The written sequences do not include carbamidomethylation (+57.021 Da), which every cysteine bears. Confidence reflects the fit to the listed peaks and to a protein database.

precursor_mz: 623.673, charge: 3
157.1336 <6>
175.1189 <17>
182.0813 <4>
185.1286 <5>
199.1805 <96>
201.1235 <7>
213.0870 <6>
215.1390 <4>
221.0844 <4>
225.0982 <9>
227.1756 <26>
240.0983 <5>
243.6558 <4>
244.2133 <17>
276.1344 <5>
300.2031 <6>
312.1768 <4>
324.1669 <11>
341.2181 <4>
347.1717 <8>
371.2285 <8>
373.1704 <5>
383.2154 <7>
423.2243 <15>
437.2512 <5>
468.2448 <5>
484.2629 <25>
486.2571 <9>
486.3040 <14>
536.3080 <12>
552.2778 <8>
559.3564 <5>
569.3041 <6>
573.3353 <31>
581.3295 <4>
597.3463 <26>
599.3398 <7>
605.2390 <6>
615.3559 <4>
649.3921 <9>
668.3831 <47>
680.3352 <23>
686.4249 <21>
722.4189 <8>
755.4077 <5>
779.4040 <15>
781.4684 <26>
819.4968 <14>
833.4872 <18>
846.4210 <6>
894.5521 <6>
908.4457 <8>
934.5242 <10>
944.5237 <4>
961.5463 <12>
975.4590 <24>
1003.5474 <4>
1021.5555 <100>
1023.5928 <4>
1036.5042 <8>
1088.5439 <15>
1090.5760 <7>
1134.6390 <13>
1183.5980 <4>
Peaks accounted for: 175.1189 -> y1, 312.1768 -> y2, 383.2154 -> y3, 484.2629 -> y4, 597.3463 -> y5, 668.3831 -> y6, 781.4684 -> y7, 894.5521 -> y8, 1023.5928 -> y9, 371.2285 -> b3, 615.3559 -> b5, 846.4210 -> b7, 975.4590 -> b8, 1088.5439 -> b9, 605.2390 -> internal PFACE
Hits:
1. KLEPFACELLALTAHR	99%
Calculated mass: 1867.9978 Da
Intensity explained: 26%
Cleavages seen: 11 of 15
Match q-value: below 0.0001
Precursor neutral mass: 1867.997 Da
Residues whose order the peaks leave open: K1-E3, P4-F5, A6-C7

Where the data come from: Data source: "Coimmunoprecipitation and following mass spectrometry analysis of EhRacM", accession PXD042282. The biological material was derived from Entamoeba histolytica HM-1:IMSS. Sample conditions: strain: HM-1:IMSS; material: trophozoites; genotype: empty vector (pEhEx-HA mock); treatment: DSP crosslinking; medium: BIS medium; extract: anti-HA co-immunoprecipitation eluate. Digest: trypsin. Measurements were performed with Orbitrap Fusion Lumos as the instrument.